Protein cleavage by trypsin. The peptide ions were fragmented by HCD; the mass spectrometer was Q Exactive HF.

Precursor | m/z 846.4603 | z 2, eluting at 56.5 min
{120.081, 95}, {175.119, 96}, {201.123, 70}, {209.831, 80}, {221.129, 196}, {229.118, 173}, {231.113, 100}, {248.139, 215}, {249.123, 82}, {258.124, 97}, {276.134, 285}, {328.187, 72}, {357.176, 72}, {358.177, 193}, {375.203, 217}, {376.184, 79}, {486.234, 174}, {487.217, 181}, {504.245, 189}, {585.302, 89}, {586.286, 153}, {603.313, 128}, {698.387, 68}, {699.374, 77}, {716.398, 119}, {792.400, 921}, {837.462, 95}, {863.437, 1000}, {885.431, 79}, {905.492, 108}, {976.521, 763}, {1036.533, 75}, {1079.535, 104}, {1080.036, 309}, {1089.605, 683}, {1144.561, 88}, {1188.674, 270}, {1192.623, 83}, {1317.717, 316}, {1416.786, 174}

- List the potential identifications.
  QFVEVLIAPSFSAGAR (firm, 99%)

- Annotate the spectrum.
  y1	175.119
y8	792.400
y9	863.437
y10	976.521
y11	1089.605
y12	1188.674
y13	1317.717
y14	1416.786
b2	276.134
b3	375.203
b4	504.245
b5	603.313
b6	716.398
b2-H2O	258.124
b3-NH3	358.177
b4-H2O	486.234
b4-NH3	487.217
b5-H2O	585.302
b5-NH3	586.286
b6-H2O	698.387
b6-NH3	699.374
a2	248.139
precursor-H2O^2	837.462
int. VE-CO	201.123
int. VE	229.118
int. VEV	328.187
int. FVE	376.184
imm. F	120.081

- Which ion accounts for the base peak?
  The ion observed at m/z 863.437 is y9. It represents the last 9 residues (APSFSAGAR), charge 1+.

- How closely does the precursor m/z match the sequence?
  The deviation from the calculated m/z of 846.4594 is +1.1 ppm.